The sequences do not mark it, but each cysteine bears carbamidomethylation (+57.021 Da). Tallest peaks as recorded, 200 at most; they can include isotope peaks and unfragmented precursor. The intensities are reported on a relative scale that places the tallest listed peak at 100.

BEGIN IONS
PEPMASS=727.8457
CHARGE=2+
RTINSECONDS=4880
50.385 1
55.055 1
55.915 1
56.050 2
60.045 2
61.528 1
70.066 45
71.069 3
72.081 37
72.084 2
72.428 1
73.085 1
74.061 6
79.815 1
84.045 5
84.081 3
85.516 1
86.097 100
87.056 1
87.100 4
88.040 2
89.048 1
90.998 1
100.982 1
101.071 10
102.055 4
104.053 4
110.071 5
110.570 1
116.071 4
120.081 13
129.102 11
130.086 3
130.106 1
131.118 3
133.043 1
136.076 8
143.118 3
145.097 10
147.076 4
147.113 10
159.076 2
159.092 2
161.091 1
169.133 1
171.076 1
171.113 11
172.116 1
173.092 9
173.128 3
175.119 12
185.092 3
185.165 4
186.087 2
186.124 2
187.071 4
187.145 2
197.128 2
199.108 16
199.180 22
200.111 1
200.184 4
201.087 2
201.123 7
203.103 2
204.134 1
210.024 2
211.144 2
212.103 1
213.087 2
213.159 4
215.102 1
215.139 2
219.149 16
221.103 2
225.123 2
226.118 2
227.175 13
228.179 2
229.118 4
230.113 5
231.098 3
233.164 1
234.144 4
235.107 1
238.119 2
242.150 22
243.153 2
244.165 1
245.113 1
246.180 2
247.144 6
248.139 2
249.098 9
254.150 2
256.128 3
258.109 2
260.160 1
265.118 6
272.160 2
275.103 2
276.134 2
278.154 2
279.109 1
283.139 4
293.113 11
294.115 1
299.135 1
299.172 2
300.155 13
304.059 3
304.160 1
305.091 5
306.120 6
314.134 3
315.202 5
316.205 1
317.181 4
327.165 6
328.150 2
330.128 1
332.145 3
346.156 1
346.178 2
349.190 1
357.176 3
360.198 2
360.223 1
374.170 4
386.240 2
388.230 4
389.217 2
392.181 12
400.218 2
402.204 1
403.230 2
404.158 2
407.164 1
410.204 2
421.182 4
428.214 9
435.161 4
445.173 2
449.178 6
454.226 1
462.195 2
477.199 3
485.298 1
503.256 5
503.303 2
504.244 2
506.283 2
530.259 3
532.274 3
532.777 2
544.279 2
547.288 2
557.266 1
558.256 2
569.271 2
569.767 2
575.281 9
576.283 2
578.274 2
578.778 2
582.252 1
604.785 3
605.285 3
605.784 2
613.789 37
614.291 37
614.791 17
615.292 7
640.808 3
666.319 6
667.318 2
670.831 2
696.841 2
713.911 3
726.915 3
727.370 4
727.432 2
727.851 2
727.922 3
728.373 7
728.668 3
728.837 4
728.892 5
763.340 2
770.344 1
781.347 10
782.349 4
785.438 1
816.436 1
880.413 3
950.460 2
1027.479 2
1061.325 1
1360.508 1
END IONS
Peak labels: 175.119 y_1 +R, 388.230 y_3 +NV, 503.256 y_4 +D, 666.319 y_5 +Y, 781.347 y_6 +D, 880.413 y_7 +V, 1027.479 y_8 +F, 578.274 y_9 2+ +Q, 187.071 b_2 +AD, 300.155 b_3 +I, 428.214 b_4 +Q, 575.281 b_5 +F, 763.340 y_6-H2O, 569.271 y_9-H2O 2+, 410.204 b_4-H2O, 557.266 b_5-H2O, 558.256 b_5-NH3, 159.076 a_2, 272.160 a_3, 400.218 a_4, 547.288 a_5, 727.851 prec 2+, 357.176 int DIQ, 389.217 int IQF, 504.244 int DIQF, 72.081 imm V, 84.045 imm Q-NH3, 86.097 imm L/I, 87.056 imm N, 88.040 imm D, 101.071 imm Q, 120.081 imm F, 136.076 imm Y, 73.085 imm V isotope, 87.100 imm L/I isotope, 569.767 y_9-H2O 2+ isotope, 576.283 b_5 isotope, 578.778 y_9 2+ isotope, 667.318 y_5 isotope, 782.349 y_6 isotope
Interpretation: ADIQFVDYDNVR
Estimated confidence: highly likely, 90%
Modifications: none; Molecular formula: C64H95N17O22; Mass error: -4.7 ppm; Share of listed intensity explained: 31%; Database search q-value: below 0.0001; Organism: Cryptococcus neoformans; Measured neutral mass: 1453.677 Da; Residues the ladder does not order: A1-D2, N10-V11

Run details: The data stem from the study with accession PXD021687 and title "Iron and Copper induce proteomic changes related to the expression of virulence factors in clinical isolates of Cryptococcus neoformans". Species of origin: Cryptococcus neoformans VNI. Recorded for this sample: strain: clinical isolate 2807 (VNI); material: cytoplasmic protein extract of yeast cells; medium: minimal medium. For digestion, trypsin was used. Acquisition was done on Q Exactive HF.